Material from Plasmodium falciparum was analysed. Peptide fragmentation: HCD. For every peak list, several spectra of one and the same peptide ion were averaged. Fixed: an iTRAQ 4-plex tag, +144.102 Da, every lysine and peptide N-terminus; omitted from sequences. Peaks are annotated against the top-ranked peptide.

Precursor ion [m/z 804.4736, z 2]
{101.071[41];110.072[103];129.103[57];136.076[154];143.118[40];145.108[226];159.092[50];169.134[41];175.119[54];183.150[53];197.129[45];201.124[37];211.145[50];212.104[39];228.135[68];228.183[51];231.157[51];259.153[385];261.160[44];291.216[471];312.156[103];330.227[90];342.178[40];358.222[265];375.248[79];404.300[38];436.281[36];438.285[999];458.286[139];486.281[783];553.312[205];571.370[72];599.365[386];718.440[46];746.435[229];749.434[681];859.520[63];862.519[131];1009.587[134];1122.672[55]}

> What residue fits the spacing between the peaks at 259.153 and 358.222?
The spacing comes out at 99.069. That corresponds to valine (V), residue mass 99.068.

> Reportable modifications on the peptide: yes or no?
None to report.

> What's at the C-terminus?
Lysine [K].

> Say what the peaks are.
438.285 → y2
486.281 → b3
749.434 → y5
291.216 → y1
599.365 → b4
259.153 → b1
358.222 → b2
746.435 → b5
145.108 → cleaved tag
553.312 → y3
458.286 → a3
1009.587 → y7
862.519 → y6
312.156 → internal-PVD
330.227 → a2
571.370 → a4
228.135 → internal-VQ
859.520 → b6
1122.672 → y8
183.150 → internal-LP-CO
231.157 → a1
211.145 → internal-LP
718.440 → a5
197.129 → internal-PV
261.160 → internal-IF
169.134 → internal-PV-CO
101.071 → imm(Q)

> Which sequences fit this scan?
NVQIFLPVDFK
Probability: 0.99
Other possibilities: -

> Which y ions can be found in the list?
y1, y2, y3, y5, y6, y7 and y8.

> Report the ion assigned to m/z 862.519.
The peak at m/z 862.519 is the ion y6, which here means the last 6 residues (LPVDFK), charge 1+.